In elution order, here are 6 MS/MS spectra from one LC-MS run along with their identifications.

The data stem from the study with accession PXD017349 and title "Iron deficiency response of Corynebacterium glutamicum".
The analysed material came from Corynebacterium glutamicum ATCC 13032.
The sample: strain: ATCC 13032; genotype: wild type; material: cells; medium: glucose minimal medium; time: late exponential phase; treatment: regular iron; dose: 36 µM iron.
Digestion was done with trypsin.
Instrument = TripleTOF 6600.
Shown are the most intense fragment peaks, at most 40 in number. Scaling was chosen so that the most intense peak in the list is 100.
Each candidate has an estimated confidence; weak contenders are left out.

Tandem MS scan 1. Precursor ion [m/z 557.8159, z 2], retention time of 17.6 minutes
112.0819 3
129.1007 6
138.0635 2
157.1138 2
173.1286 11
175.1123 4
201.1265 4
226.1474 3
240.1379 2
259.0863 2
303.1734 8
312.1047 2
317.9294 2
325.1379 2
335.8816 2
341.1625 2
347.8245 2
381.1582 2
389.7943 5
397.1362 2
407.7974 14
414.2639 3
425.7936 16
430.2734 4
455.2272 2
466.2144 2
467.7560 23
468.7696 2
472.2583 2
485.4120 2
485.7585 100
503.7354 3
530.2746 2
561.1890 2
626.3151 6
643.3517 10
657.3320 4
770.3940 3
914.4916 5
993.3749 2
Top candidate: SLGTIPKDQR
How sure: 0.90
Mods: none | Calculated monoisotopic mass: 1113.6142 Da
Explained peaks:
173.13,a2
643.35,y5
303.17,y2
626.32,y5-NH3
914.49,y8
201.13,b2
240.14,b3-H2O

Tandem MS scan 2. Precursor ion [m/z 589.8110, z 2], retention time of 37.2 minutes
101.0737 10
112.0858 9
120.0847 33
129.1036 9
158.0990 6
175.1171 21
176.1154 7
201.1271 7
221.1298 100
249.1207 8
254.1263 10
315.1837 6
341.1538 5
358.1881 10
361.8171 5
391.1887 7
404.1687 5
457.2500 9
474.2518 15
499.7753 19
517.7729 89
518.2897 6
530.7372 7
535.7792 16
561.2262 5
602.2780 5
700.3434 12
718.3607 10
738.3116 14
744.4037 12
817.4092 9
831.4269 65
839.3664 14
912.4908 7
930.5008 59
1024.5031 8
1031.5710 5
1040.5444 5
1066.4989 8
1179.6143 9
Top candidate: TFVSNRPTGSL
How sure: 0.90
Mods: none | Calculated monoisotopic mass: 1177.6091 Da
Explained peaks:
221.13,a2
831.43,y8
930.50,y9
474.25,y5
744.40,y7
457.25,internal-VSNR
112.09,imm. R-NH3
249.12,b2
912.49,y9-H2O
201.13,y2-H2O

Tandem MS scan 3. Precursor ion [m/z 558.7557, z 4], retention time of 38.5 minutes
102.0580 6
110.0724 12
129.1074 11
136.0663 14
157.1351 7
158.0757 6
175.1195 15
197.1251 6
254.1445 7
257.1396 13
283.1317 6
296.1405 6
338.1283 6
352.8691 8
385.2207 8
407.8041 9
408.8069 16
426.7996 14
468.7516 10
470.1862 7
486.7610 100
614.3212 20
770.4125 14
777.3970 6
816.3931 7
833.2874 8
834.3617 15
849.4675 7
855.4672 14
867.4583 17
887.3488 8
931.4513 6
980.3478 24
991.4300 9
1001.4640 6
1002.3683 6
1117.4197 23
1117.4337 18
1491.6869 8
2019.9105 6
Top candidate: HFSREDDDDLAPGVNEM(+15.99)IR
How sure: 0.90
Mods: oxidation on M17 | Calculated monoisotopic mass: 2230.9913 Da
Explained peaks:
1117.42,b9
175.12,y1
770.41,y7-CH4SO
257.14,a2
110.07,imm. H
887.35,b7
816.39,y7-H2O
777.40,y6
931.45,y8

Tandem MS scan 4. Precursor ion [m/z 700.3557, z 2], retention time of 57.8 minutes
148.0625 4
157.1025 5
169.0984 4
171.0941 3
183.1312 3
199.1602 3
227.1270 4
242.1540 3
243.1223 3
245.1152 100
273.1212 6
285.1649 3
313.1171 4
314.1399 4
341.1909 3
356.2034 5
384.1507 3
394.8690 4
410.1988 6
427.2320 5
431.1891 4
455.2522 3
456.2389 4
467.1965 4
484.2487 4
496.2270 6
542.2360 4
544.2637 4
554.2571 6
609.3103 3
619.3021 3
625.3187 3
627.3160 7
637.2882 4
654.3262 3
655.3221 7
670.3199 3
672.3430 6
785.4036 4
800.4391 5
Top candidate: IGTSNAGAILEGAPE
How sure: 0.90
Mods: none | Calculated monoisotopic mass: 1398.6991 Da
Explained peaks:
245.12,y2
655.32,b8-NH3
273.12,internal-SNA
672.34,b8
169.10,internal-AP
148.06,y1
544.26,b6
785.40,b9
341.19,b4-H2O
242.15,internal-GAI
654.33,b8-H2O

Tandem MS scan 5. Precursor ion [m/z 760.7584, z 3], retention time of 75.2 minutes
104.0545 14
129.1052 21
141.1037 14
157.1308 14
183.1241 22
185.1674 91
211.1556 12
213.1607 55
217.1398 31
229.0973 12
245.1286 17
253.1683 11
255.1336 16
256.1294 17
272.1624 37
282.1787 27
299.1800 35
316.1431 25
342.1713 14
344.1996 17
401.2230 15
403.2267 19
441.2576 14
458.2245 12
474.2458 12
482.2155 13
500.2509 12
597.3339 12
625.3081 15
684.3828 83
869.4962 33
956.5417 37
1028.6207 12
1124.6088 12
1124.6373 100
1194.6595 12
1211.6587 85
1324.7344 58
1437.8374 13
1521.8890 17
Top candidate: VLMLASNNILSPASGKPLAMPR
How sure: 0.90
Mods: none | Calculated monoisotopic mass: 2279.2494 Da
Explained peaks:
1124.64,y11
185.17,a2
1211.66,y12
684.38,y6
1324.73,b13
213.16,b2
272.16,internal-LAS
956.54,b9
869.50,y8
256.13,internal-SPA
344.20,b3
104.05,imm. M
1437.84,y14
597.33,b6-H2O
474.25,y4

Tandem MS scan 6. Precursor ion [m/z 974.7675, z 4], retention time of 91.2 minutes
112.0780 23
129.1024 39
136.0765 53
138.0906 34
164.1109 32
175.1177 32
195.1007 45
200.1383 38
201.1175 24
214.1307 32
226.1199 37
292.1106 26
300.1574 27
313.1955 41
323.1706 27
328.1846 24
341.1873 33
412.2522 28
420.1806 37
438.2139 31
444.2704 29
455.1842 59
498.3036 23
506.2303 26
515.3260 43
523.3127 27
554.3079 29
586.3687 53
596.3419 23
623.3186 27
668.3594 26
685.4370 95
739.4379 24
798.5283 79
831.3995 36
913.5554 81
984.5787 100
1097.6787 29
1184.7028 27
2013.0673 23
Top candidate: NPNKVDYQVVNIADLAEKFPQGGDVSIADIVAAGLVR
How sure: 0.90
Mods: none | Calculated monoisotopic mass: 3895.0480 Da
Explained peaks:
984.58,y10
685.44,y7
913.56,y9
798.53,y8
136.08,imm. Y
586.37,y6
515.33,y5
226.12,internal-PQ
831.40,b7
175.12,y1
1097.68,y11
300.16,internal-IAD
1184.70,y12
328.18,internal-DIV
498.30,y5-NH3